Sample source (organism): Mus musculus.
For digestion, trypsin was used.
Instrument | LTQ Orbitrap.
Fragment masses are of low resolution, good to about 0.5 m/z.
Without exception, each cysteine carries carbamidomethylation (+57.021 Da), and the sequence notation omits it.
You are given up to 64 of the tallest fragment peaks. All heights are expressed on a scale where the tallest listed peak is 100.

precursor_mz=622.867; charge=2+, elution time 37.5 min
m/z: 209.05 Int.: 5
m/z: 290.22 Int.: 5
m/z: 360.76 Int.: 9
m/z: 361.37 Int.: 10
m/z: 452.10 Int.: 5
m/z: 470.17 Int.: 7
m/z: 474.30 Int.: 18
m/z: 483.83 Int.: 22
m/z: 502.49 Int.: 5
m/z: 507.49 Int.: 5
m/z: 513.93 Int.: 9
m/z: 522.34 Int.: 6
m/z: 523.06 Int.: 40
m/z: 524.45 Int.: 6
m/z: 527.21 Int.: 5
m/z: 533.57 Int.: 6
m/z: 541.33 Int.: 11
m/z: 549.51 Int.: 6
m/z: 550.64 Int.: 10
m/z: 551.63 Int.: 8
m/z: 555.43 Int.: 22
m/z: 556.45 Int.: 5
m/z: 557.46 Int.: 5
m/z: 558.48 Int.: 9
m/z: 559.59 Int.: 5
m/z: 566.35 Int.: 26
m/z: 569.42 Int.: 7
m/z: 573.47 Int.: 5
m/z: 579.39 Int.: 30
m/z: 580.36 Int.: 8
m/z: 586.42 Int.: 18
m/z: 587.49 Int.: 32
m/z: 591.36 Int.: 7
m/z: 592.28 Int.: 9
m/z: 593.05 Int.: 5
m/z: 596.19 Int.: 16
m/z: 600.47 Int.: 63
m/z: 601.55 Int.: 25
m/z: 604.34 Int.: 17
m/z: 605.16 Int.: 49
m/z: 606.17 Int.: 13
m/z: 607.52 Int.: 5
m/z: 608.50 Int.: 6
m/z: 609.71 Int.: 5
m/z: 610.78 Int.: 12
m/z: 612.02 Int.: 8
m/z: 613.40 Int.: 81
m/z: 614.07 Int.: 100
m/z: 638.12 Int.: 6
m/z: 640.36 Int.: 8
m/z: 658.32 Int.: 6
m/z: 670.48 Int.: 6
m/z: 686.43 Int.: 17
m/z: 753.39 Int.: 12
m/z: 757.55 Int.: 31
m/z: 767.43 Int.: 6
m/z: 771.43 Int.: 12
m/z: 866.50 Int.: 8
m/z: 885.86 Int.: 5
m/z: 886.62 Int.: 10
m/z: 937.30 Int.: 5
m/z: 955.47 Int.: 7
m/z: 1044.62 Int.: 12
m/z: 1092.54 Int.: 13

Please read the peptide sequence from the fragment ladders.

Precursor m/z 622.867 at 2+ works out to 1243.719 Da neutral mass.

y series | from C-terminus | start H2O + H+ (19.018):
y2 290.22: +271.20 = a gap, perhaps D + R
y3 361.37: +71.15 = A
y4 474.30: +112.93 = L/I
y5 587.49: +113.19 = L/I
y6 686.43: +98.94 = V
y7 757.55: +71.12 = A
y8 886.62: +129.07 = E
y10 1044.62: +158.00 = a gap, perhaps A + S, or G + T
Subtract the last y ion from the whole peptide (MH+): 200.11 = a gap, perhaps A + E, or L/I + S, or T + V

b ladder from the N-terminus, baseline proton = 1.007:
b? 658.32: +657.31 = an unread stretch
b? 771.43: +113.11 = L/I
b? 955.47: +184.04 = a gap, perhaps A + L/I, or P + S
b? 1092.54: +137.07 = H
Taking water and the last b ion from MH+ leaves 134.18 = an unread stretch

Partial sequence: [200.11][158.00]EAVLLAH[134.18]. Any L could be I.

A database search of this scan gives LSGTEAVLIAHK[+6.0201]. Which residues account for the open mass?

200.11 = LS (calculated 200.116)
158.00 = GT (calculated 158.069)
134.18 = K[+6.0201] (calculated 134.115)
Its calculated mass is 1243.723 Da, and the precursor gives 1243.719.

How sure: 99%
Assignments:
290.22 → y2
361.37 → y3
474.30 → y4
587.49 → y5
686.43 → y6
757.55 → y7
886.62 → y8
1044.62 → y10
523.06 → y10++
566.35 → y11++
658.32 → b7
771.43 → b8
955.47 → b10
1092.54 → b11
569.42 → y5-H2O
513.93 → y10-H2O++
470.17 → b5-H2O
541.33 → b6-H2O
640.36 → b7-H2O
753.39 → b8-H2O
866.50 → b9-H2O
614.07 → prec-H2O++